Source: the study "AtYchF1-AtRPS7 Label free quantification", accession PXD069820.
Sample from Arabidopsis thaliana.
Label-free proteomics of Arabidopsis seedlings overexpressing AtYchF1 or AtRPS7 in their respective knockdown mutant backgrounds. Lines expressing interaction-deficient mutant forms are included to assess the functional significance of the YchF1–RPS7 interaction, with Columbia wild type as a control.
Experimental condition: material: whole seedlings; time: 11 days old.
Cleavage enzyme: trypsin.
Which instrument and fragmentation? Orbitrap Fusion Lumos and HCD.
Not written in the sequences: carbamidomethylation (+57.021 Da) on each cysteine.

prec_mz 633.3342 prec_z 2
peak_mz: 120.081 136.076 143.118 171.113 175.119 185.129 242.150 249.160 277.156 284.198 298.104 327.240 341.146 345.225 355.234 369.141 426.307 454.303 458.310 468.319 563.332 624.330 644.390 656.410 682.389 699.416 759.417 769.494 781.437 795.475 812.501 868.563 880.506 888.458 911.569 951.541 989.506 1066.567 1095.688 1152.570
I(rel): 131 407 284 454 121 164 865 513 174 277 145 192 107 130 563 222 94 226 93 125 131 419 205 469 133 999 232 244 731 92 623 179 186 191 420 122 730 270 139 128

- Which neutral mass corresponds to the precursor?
  1264.654 Da, the result of (m/z minus 1.00728) times 2.

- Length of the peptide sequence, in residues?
  Peptide length = 11 residues.

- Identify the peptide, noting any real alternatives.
  #1 QADAVFAFQLR, 95%

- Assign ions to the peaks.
    175.119 y1
  563.332 y4
  781.437 y6
  880.506 y7
  951.541 y8
  1066.567 y9
  298.104 b3-NH3
  369.141 b4-NH3
  624.330 p-H2O++
  120.081 Imm-F
Probable second peptide in the scan: LYTEDWIGLR [z=2] - b2 277.156, y3 345.225, y4 458.310, y5 644.390, y6 759.417, y7 888.458, y8 989.506, y9 1152.570